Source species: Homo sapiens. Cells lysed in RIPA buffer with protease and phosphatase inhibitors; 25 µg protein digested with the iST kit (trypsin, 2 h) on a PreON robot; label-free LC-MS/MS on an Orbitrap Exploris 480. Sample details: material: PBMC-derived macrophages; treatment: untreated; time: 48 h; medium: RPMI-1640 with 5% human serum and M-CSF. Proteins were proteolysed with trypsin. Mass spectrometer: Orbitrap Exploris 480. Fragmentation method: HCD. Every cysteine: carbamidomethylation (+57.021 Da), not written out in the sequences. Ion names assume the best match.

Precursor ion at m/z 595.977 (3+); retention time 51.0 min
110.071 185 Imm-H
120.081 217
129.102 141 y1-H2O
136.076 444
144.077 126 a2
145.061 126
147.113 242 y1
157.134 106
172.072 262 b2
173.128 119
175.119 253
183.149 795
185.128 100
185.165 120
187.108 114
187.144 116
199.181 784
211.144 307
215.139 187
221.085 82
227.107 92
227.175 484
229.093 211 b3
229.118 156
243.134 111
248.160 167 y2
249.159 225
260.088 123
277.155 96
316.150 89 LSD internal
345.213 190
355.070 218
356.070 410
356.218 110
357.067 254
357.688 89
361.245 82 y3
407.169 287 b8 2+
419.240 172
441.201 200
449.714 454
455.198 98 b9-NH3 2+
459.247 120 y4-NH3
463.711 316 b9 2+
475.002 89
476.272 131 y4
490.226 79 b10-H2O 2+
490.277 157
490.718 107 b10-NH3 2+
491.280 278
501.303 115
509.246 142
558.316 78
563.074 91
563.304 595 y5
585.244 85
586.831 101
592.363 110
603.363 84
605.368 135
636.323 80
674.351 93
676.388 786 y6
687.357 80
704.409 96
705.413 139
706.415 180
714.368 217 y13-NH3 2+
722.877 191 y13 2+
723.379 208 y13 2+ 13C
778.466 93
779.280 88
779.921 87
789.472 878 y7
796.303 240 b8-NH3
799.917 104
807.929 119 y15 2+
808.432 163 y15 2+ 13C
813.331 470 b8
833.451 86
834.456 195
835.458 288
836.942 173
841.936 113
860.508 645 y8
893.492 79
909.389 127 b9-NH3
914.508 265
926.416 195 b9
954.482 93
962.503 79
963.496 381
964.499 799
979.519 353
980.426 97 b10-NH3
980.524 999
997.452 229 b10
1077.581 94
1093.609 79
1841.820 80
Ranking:
* NGGLGHM[+31.9898]NIALLSDLTK (0.85)
* something else (0.15)
Modified residues: dioxidation on M7
Formula: C75H128N22O26S
Share of listed intensity explained: 36%
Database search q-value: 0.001
Observed mass: 1784.909 Da
Residues the ladder does not order: N1-G2, G5-N8